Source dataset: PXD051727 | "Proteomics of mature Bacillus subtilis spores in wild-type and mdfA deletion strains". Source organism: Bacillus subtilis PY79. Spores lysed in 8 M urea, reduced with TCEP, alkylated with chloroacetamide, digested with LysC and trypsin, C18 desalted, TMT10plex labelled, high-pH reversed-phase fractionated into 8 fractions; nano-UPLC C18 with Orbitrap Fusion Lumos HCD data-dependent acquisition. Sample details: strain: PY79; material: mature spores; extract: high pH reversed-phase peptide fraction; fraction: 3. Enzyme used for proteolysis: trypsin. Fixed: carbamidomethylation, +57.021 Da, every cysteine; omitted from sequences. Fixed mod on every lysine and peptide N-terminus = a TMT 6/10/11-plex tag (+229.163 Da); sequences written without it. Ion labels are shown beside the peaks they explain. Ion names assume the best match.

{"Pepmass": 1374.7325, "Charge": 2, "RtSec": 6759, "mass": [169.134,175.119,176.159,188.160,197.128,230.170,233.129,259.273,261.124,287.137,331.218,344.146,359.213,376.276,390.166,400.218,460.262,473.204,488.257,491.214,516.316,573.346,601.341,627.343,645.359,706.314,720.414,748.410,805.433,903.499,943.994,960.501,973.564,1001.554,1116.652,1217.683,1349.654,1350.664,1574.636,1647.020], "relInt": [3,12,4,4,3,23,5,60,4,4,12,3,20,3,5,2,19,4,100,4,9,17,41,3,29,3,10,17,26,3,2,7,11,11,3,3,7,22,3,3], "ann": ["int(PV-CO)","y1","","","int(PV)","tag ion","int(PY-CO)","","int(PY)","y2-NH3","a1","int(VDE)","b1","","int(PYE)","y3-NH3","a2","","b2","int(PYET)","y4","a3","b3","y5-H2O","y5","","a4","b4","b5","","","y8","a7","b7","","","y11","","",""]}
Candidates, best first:
- EEIFGPVLTAIPYETVDEVIER: confident
Chemical formula: C123[13C]4H199N26[15N]O40
Calculated monoisotopic mass: 2747.4472 Da
Explained intensity: 78%
Backbone bonds with an ion: 11 of 21
From protein: Putative aldehyde dehydrogenase DhaS (dhaS, O34660)
Protein positions: 396-417
Species: Bacillus subtilis
Neutral mass: 2747.450 Da
Order taken from the database: P6-V7, L8-I11, P12-E14, T15-D17, V19-E21